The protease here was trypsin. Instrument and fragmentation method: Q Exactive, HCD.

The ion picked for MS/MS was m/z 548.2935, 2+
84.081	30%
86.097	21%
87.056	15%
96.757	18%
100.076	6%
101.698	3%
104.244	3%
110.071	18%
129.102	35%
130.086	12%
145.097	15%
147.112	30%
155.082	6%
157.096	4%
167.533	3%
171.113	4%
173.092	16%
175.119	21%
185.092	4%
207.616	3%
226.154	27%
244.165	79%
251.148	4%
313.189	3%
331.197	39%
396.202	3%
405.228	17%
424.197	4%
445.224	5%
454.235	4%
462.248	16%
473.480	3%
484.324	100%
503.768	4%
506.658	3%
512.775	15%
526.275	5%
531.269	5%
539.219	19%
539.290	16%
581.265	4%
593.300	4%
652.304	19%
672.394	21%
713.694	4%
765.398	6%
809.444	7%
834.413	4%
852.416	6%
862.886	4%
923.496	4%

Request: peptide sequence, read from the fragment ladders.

The precursor m/z of 548.2935 at charge 2+ translates to a neutral mass of 1094.572 Da.

Here is the y series, read from the C-terminus and starting from water plus a proton (19.018):
y1 147.112: +128.094 = K
y2 244.165: +97.053 = P
y3 331.197: +87.032 = S
y 672.394: +341.197 = a gap (residues unknown)
y 809.444: +137.050 = H
y 923.496: +114.052 = N
MH+ exceeds the last y ion by 172.08, corresponding to a gap (could be A + T, in either order)

b ions in order from the N-terminus, measured from a proton (1.007):
b2 173.092: +172.085 = a gap (could be A + T, in either order)
b4 424.197: +251.105 = a gap (could be H + N, in either order)
b5 539.219: +115.022 = D
b6 652.304: +113.085 = L/I
b7 765.398: +113.094 = L/I
b8 852.416: +87.018 = S
MH+ - H2O - last b ion: 225.15 = a gap (could be K + P, in either order)

Together the steps give <172.085>NHDLLSPK, with each open stretch written as its mass. L = Leu or Ile.

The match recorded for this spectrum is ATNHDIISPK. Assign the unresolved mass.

172.085 = AT (calculated 172.085)
The whole peptide comes to 1094.572 Da, against 1094.572 measured.

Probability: 99%
Annotated peaks:
* 147.11 = y1
* 244.17 = y2
* 331.20 = y3
* 672.39 = y6
* 809.44 = y7
* 405.23 = y7++
* 923.50 = y8
* 462.25 = y8++
* 512.78 = y9++
* 173.09 = b2
* 424.20 = b4
* 539.22 = b5
* 652.30 = b6
* 765.40 = b7
* 852.42 = b8
* 129.10 = y1-H2O
* 130.09 = y1-NH3
* 226.15 = y2-H2O
* 313.19 = y3-H2O
* 503.77 = y9-H2O++
* 155.08 = b2-H2O
* 834.41 = b8-H2O
* 145.10 = a2
* 539.29 = parent-H2O++
* 157.10 = int SP-CO
* 185.09 = int SP
* 84.08 = imm K-NH3
* 86.10 = imm L/I
* 87.06 = imm N
* 110.07 = imm H